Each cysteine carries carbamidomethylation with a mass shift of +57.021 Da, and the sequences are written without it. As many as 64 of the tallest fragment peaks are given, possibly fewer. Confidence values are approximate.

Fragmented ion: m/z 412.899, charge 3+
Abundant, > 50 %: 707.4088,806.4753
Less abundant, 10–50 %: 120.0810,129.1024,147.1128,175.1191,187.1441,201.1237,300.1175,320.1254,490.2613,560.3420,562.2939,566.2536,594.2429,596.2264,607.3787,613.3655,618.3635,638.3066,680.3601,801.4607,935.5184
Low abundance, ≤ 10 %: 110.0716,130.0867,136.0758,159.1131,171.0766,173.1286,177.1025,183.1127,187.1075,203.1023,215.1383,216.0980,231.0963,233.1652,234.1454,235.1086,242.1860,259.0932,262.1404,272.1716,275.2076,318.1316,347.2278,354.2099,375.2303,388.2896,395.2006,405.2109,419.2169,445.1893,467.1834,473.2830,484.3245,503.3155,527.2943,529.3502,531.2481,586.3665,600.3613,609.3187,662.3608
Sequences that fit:
- LSTEVFGDLKK	very high
PTMs: none
Chemical formula: C56H93N13O18
Calculated mass: 1235.6762 Da
Cleavages seen: 10 of 10
Protein: methylmalonate-semialdehyde dehydrogenase (CoA acylating) (PPAR00522_LOCUS416, A0A7S0UIT6)
Cleavage: one end was not made by the enzyme
Order not fixed by the main ion series: none
Annotated peaks: [(120.0810, "F immonium"), (129.1024, "y1-18"), (130.0867, "y1-17"), (147.1128, "y1"), (173.1286, "a2"), (183.1127, "b2-18"), (201.1237, "b2"), (203.1023, "internal TE-28"), (231.0963, "internal TE"), (242.1860, "internal LK"), (275.2076, "y2"), (300.1175, "internal STE-18"), (318.1316, "internal STE"), (320.1254, "internal FGD"), (354.2099, "y6^2"), (388.2896, "y3"), (503.3155, "y4"), (560.3420, "y5"), (562.2939, "y10^2"), (707.4088, "y6"), (806.4753, "y7"), (935.5184, "y8")]

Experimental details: Source species: Polytomella sp. SAG 198.80. Conditions of this sample: strain: SAG 198.80; material: cells; medium: HBP medium with butyrate (1 gC/L); time: exponential growth phase. The proteins had been digested by trypsin. The instrument in this experiment was Q Exactive HF.